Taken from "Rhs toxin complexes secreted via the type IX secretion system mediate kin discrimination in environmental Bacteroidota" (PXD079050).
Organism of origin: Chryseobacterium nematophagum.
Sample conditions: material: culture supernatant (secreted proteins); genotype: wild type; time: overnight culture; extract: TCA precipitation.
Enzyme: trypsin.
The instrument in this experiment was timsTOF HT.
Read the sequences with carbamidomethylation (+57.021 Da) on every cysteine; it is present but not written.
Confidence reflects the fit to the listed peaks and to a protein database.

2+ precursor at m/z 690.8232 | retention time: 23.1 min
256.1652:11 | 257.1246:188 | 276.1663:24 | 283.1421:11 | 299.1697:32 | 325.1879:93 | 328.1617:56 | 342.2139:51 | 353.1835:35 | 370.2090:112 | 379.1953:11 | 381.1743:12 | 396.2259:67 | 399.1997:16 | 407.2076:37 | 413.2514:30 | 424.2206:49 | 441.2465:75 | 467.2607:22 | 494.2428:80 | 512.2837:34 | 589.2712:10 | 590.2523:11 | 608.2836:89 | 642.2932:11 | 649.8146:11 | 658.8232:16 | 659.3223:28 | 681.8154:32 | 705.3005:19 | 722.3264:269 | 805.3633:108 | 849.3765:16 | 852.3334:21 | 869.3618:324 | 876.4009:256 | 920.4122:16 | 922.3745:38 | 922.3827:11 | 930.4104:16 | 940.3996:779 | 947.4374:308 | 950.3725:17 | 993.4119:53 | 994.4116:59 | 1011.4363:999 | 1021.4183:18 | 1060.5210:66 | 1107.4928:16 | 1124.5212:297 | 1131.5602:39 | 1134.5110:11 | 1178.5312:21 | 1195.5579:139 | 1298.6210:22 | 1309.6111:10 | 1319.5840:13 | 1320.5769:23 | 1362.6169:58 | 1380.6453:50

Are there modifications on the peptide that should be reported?
Yes, as follows: oxidation on M7.

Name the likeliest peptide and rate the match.
1. ANALAAM[Oxidation]NNSMTR - 0.99

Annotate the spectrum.
y2 (276.1663); y3 (407.2076); y4 (494.2428); y5 (608.2836); y6 (722.3264); y7 (869.3618); y8 (940.3996); y9 (1011.4363); y10 (1124.5212); y11 (1195.5579); y12 (1309.6111); b3 (257.1246); b4 (370.2090); b5 (441.2465); b6 (512.2837); b7 (659.3223); y6-NH3 (705.3005); y7-CH4SO (805.3633); y7-NH3 (852.3334); y8-CH4SO (876.4009); y8-H2O (922.3827); y9-CH4SO (947.4374); y9-NH3 (994.4116); y10-CH4SO (1060.5210); y10-NH3 (1107.4928); y11-CH4SO (1131.5602); y11-NH3 (1178.5312); y11-H2O^2 (589.2712); b4-NH3 (353.1835); b5-NH3 (424.2206); b7-NH3 (642.2932); a4 (342.2139); a5 (413.2514); precursor-CH4SO^2 (658.8232); precursor-H2O^2 (681.8154); precursor (1380.6453); int ALA (256.1652); int NAL (299.1697)